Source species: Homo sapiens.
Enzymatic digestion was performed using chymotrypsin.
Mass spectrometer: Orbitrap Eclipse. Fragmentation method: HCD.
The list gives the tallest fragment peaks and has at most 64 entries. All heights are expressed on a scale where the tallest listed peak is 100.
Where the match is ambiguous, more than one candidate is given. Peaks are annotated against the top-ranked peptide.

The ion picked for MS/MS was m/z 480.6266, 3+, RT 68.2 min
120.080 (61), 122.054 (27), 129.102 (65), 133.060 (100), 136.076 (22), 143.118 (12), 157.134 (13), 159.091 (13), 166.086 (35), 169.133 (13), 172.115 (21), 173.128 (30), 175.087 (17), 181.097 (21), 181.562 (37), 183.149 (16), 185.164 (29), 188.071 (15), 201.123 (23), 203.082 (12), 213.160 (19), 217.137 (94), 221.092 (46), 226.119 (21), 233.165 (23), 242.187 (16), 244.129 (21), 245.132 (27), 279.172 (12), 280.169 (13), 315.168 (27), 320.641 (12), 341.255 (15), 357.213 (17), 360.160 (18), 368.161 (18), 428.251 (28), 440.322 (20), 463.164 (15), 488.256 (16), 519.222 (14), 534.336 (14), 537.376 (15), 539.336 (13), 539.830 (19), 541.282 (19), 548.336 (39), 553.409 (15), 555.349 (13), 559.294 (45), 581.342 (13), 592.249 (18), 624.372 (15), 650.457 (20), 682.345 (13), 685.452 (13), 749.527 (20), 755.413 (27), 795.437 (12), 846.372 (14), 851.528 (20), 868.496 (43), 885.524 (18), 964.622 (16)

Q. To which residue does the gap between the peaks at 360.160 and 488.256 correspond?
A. The distance between the peaks is 128.096, which fits the residue mass of lysine (K), 128.095.

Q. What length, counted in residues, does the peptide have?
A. Residues: 13.

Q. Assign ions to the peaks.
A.
ion	m/z
y1	133.060
a2	217.137
b2	245.132
int(DKA)	315.168
int(VLK)	341.255
int(LDK)	357.213
b3	360.160
int(LDKA)	428.251
int(VLKV)	440.322
b4	488.256
int(PVLKV)	537.376
b10-H2O++	539.336
b10-NH3++	539.830
b5-H2O	541.282
b10++	548.336
y5-NH3	555.349
b5	559.294
int(PVLKVI)	650.457
y6	685.452
b7	755.413
b8	868.496

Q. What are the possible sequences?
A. {"MLDKAPVLKVIVN": 0.99}

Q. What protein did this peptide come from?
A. Acid ceramidase (ASAH1, Q13510), residues 66 to 78.

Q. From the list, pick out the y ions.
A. y1 and y6.